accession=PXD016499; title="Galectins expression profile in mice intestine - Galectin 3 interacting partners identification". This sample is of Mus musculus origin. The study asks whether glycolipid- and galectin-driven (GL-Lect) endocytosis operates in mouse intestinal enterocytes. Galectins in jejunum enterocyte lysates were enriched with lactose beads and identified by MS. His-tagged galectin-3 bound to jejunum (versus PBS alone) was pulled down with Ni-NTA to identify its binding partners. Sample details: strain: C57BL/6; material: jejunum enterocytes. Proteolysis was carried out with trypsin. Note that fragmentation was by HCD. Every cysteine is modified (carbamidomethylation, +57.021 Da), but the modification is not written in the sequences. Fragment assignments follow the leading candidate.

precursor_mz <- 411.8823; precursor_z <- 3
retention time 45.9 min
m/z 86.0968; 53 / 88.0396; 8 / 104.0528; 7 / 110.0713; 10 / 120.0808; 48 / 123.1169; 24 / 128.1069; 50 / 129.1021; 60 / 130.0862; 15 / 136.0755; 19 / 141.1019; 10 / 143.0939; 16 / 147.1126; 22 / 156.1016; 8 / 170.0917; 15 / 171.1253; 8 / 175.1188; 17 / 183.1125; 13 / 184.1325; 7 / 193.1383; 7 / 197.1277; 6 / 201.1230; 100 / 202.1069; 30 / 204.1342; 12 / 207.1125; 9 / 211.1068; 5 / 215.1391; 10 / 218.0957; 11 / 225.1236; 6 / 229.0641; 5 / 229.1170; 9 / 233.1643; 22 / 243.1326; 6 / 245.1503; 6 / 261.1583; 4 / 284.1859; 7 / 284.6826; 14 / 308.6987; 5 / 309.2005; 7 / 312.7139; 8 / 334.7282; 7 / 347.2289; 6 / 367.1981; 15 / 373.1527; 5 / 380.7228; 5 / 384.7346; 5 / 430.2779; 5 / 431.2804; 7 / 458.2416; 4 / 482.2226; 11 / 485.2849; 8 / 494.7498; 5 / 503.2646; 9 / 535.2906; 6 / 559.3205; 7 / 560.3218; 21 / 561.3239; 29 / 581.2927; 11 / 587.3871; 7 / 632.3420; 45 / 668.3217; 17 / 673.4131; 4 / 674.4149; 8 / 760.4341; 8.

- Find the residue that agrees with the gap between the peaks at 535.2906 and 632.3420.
  The residue mass of proline (P) is 97.0528, which matches the gap of 97.0514.

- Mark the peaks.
  y1 +K (147.1126) | y3 +SL (347.2289) | y5 +GM (535.2906) | y6 +P (632.3420) | y7 +K (760.4341) | y7²⁺ (380.7228) | y9²⁺ +NM (503.2646) | b2 +DL (229.1170) | y1-H2O (129.1021) | y1-NH3 (130.0862) | y9-NH3²⁺ (494.7498) | b2-H2O (211.1068) | a1 (88.0396) | a2 (201.1230) | int PGMS (373.1527) | immonium L/I (86.0968) | immonium M (104.0528)

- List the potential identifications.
  DLNMKPGMSLK [firm]

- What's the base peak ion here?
  m/z 201.1230: a2, the first 2 residues (DL), charge 1+, minus CO.